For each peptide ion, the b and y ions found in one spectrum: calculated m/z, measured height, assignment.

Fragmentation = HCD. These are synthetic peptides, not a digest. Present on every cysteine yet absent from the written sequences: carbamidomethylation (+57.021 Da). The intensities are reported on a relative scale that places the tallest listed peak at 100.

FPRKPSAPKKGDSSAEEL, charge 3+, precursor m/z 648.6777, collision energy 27
132.102 25 y1
261.145 14 y2
390.187 3 y3
392.727 9 b7(2+)
505.301 5 b9(2+)
529.325 3 b4
569.348 5 b10(2+)
580.793 6 y11(2+)
616.312 2 y12(2+)
655.372 11 b12(2+)
698.888 5 b13(2+)
742.404 14 b14(2+)
777.923 42 b15(2+)
784.446 15 b7
842.444 100 b16(2+)
906.966 52 b17(2+)
1009.594 2 b9

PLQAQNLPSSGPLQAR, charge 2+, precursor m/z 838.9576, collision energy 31
175.119 3 y1
211.144 8 b2
246.156 3 y2
339.203 22 b3
374.215 7 y3
410.240 9 b4
456.749 1 y9(2+)
538.298 7 b5
584.352 3 y5
641.373 6 y6
652.341 8 b6
728.405 4 y7
765.425 11 b7
815.437 4 y8
912.490 100 y9
1025.574 14 y10
1139.617 20 y11
1267.675 11 y12
1338.712 15 y13
1466.771 3 y14

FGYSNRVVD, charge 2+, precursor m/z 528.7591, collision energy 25
134.045 8 y1
205.097 38 b2
233.113 30 y2
332.182 2 y3
363.172 11 b6(2+)
368.160 14 b3
412.706 47 b7(2+)
426.714 27 y7(2+)
455.193 4 b4
462.240 43 b8(2+)
488.283 5 y4
602.326 28 y5
689.358 100 y6
725.337 11 b6
824.405 61 b7
852.421 66 y7
909.442 86 y8
923.473 8 b8

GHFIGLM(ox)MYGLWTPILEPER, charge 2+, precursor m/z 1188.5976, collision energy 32
175.119 11 y1
195.088 57 b2
342.156 100 b3
401.214 50 y3
455.240 24 b4
512.262 23 b5
530.257 17 y4
625.346 27 b6
643.341 11 y5
772.381 15 b7
853.478 52 y7
903.422 11 b8
954.525 23 y8
1066.485 10 b9
1123.506 5 b10
1140.605 25 y9
1236.590 8 b11
1253.689 9 y10
1310.710 30 y11
1422.670 4 b12
1473.774 14 y12
1523.717 3 b13
1604.814 8 y13
1751.849 2 y14
1921.955 3 y16

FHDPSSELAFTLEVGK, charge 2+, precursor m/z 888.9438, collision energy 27
147.113 4 y1
204.134 10 y2
285.135 90 b2
303.203 11 y3
400.162 82 b3
432.245 7 y4
646.377 10 y6
793.445 8 y7
815.410 38 y15(2+)
864.483 7 y8
913.405 7 b8
984.442 6 b9
1131.510 8 b10
1377.726 100 y13
1474.685 16 b13
1492.753 51 y14
1573.753 7 b14
1630.775 6 b15

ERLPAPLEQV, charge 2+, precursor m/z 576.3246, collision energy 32
118.086 6 y1
246.145 15 y2
286.151 8 b2
332.692 22 b6(2+)
375.187 3 y3
389.235 9 b7(2+)
399.235 10 b3
453.756 9 b8(2+)
517.785 2 b9(2+)
567.325 100 b5
585.324 12 y5
753.414 3 y7
777.462 65 b7
906.504 74 b8
1034.563 12 b9

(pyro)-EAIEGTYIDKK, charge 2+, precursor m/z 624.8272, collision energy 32
147.113 21 y1
183.076 7 b2
275.208 74 y2
296.160 56 b3
333.695 1 y5(2+)
384.219 2 y6(2+)
390.235 40 y3
412.729 9 y7(2+)
425.203 14 b4
477.251 24 y8(2+)
482.225 7 b5
503.319 22 y4
533.793 16 y9(2+)
569.311 1 y10(2+)
583.272 14 b6
666.382 33 y5
746.336 1 b7
767.430 19 y6
824.451 100 y7
953.494 51 y8
1066.578 2 y9

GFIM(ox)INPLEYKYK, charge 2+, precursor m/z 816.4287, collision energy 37
147.113 19 y1
205.097 62 b2
310.176 55 y2
318.181 100 b3
438.271 36 y3
465.217 38 b4
470.761 4 y7(2+)
527.782 1 y8(2+)
578.301 4 b5
601.334 42 y4
730.377 20 y5
843.461 4 y6
940.514 50 y7
1054.557 21 y8
1167.641 10 y9
1314.676 3 y10

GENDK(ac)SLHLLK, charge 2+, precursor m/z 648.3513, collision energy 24
147.113 32 y1
187.071 17 b2
260.197 26 y2
301.114 6 b3
373.281 23 y3
416.141 15 b4
440.784 5 y7(2+)
462.215 2 b8(2+)
498.298 9 y8(2+)
510.340 30 y4
518.757 5 b9(2+)
555.319 100 y9(2+)
575.299 4 b10(2+)
586.247 9 b5
619.841 7 y10(2+)
623.424 14 y5
673.279 4 b6
710.456 44 y6
786.363 5 b7
880.561 28 y7
923.422 19 b8
995.588 21 y8
1036.506 26 b9
1109.631 18 y9
1149.590 40 b10